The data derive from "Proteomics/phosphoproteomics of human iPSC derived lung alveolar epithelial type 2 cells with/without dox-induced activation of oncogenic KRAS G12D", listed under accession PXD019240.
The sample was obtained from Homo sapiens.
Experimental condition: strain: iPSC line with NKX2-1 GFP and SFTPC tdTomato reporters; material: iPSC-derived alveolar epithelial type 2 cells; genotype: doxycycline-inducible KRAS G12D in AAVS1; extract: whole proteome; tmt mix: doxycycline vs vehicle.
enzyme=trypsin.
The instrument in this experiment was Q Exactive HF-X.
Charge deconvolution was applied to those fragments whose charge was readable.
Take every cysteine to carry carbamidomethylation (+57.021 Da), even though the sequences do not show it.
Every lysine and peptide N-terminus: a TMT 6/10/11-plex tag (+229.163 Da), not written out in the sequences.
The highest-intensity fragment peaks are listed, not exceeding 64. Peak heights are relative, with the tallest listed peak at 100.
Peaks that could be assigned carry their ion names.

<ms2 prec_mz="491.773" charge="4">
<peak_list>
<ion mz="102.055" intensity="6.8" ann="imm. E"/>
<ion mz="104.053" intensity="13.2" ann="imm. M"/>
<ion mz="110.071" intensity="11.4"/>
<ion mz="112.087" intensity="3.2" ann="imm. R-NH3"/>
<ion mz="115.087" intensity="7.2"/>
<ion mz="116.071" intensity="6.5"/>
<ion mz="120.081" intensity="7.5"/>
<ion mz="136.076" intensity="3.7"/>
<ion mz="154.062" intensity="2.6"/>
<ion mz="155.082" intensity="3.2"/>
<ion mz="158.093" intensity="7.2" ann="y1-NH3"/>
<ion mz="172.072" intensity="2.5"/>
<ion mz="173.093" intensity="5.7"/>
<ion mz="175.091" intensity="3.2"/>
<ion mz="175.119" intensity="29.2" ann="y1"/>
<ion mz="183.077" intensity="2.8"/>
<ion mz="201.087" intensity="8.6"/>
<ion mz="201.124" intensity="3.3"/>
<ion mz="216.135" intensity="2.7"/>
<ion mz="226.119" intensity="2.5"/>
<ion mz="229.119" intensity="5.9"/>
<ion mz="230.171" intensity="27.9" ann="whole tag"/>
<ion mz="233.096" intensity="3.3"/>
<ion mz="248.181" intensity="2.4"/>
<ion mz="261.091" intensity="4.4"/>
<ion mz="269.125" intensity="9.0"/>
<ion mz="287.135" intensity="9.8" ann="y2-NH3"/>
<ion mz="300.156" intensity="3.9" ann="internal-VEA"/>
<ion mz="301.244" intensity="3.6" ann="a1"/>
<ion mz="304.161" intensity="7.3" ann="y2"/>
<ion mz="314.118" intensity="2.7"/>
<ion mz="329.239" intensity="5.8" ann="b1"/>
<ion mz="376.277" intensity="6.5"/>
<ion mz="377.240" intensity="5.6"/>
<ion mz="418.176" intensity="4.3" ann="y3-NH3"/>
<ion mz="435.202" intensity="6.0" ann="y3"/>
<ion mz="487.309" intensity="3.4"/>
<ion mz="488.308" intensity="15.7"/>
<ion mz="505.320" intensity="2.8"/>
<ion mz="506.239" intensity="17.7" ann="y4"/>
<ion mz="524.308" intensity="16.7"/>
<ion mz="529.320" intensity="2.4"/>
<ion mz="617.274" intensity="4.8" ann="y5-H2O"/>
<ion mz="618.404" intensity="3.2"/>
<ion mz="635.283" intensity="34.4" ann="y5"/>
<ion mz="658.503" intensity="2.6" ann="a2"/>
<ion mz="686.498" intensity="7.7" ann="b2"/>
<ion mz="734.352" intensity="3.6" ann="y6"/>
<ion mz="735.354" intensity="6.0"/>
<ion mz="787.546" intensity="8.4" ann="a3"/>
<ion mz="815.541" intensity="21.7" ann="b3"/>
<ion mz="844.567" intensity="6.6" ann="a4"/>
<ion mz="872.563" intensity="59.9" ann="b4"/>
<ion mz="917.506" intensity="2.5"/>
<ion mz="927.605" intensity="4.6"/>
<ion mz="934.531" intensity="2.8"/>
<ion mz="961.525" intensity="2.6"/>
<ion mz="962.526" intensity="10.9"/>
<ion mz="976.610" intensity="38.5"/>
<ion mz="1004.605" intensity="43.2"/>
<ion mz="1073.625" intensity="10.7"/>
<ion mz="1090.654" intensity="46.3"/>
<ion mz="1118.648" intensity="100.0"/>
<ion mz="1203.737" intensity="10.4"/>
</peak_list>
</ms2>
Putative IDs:
* VKEGMNIVEAMER (firm, 99%)
Modifications: only the fixed ones
Calculated monoisotopic mass: 1963.0636 Da
Matched intensity: 40%
Protein: Peptidyl-prolyl cis-trans isomerase A (PPIA, P62937)
Position in protein: 132-144
Observed mass: 1963.063 Da
Order not shown by the fragments: M5-I7